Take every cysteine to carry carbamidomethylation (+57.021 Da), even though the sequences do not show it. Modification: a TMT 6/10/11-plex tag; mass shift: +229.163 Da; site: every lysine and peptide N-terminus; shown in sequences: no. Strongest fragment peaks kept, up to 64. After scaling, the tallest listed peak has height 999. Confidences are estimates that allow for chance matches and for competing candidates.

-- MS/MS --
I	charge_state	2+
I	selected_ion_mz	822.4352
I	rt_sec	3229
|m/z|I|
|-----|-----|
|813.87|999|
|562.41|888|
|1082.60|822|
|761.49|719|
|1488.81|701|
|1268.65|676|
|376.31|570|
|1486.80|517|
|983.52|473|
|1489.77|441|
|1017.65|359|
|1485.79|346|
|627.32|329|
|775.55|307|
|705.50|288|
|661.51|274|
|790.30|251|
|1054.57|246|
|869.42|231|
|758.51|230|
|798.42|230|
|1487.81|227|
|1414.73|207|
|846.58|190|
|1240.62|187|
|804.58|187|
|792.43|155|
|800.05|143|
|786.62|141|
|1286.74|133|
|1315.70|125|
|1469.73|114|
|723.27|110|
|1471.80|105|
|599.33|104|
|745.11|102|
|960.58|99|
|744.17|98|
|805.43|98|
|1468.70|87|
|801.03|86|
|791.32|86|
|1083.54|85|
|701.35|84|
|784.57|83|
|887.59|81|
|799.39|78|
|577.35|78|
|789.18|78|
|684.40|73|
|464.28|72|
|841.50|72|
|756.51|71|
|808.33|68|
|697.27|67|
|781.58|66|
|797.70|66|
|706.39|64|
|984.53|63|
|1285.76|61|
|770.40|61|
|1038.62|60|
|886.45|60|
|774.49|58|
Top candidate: VAEGTSFPPQEPR
Match probability: 0.60
Also possible: EREGGPIREESR, 0.20; something unlisted, 0.20
Measured neutral mass: 1642.856 Da
Peak identities, taking the likeliest candidate:
723.27	y6+
756.51	b6-H2O+
774.49	b6+
813.87	precursor-H2O++
1315.70	y12+
1469.73	b12+

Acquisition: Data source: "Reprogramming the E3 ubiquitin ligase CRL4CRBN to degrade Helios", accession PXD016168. The specimen is from Homo sapiens. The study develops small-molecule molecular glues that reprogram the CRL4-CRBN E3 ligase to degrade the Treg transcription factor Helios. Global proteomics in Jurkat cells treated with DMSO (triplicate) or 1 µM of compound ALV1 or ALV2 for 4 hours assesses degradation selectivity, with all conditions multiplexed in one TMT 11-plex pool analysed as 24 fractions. Proteins were cut into peptides with trypsin. Data were collected with CID fragmentation on Orbitrap Fusion Lumos. Fragment m/z values are accurate only to about 0.5.